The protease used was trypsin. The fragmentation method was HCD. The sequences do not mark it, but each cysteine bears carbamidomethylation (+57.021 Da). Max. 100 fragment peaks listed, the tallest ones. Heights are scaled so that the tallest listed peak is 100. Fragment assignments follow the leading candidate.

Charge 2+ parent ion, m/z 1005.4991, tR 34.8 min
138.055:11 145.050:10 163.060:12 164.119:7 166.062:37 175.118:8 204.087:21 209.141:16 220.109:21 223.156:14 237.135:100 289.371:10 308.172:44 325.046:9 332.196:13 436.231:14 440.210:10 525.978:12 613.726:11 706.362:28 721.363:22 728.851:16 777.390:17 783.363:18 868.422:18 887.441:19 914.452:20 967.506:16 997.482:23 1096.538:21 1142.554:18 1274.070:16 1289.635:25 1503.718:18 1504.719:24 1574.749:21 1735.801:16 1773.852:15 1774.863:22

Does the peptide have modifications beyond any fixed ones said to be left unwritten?
No, there is none to report.

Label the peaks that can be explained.
209.14,a2
237.14,b2
308.17,b3
332.20,y3
436.23,b4
706.36,y6
721.36,b7
777.39,y7
783.36,b14^2
868.42,b8
887.44,y16^2
914.45,y8
967.51,b9
1096.54,b10
1142.55,y10
1289.64,y11
1503.72,y13
1504.72,y13 isotope
1574.75,y14
1773.85,y16
1774.86,y16 isotope

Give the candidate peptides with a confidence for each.
VHAQADVFVEHATCIANK, probability 99%

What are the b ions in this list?
b2, b3, b4, b7, b8, b9, b10 and b14.

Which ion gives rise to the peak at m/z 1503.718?
The signal at m/z 1503.718 is annotated y13: the last 13 residues (DVFVEHATCIANK), charge 1+.